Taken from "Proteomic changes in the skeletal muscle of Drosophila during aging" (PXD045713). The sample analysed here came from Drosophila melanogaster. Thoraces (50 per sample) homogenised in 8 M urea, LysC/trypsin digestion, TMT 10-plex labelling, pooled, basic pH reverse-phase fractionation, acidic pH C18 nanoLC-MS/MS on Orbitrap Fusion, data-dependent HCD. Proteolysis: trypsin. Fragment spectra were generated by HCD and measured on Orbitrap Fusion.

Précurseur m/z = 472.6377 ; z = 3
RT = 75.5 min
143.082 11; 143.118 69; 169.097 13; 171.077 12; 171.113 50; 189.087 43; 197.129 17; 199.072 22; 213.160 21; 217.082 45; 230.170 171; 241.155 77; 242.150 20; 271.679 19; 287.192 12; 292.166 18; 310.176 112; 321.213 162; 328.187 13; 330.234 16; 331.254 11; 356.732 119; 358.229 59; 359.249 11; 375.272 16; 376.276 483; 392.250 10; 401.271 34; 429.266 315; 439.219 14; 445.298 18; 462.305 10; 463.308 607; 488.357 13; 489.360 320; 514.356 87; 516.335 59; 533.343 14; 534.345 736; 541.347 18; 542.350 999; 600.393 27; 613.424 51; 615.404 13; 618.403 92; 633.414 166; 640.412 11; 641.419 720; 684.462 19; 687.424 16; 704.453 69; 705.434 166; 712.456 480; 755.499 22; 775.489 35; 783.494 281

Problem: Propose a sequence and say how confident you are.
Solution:
#1 [TMT6plex]-GAALVAAVASK[TMT6plex] - very high, 99%

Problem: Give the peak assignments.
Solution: 143.082 AA internal, 143.118 VA-CO internal, 171.113 VA internal, 213.160 LV internal, 230.170 intact tag, 242.150 VAA internal, 287.192 b1, 330.234 a2, 358.229 b2, 359.249 y1-NH3, 376.276 y1, 401.271 a3, 429.266 b3, 445.298 y2-H2O, 463.308 y2, 514.356 a4, 516.335 y3-H2O, 534.345 y3, 542.350 b4, 613.424 a5, 615.404 y4-H2O, 633.414 y4, 641.419 b5, 684.462 a6, 687.424 y5-NH3, 704.453 y5, 712.456 b6, 755.499 a7, 775.489 y6, 783.494 b7

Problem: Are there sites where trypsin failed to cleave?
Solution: No missed cleavages.

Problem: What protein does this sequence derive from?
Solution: Phosphotransferase (Hex-C, Q9GTU5), residues 442 to 452.

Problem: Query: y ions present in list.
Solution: y1, y2, y3, y4, y5 and y6.

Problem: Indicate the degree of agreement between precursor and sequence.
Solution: The theoretical value, m/z 472.6377, yields a relative error of -0.1 ppm.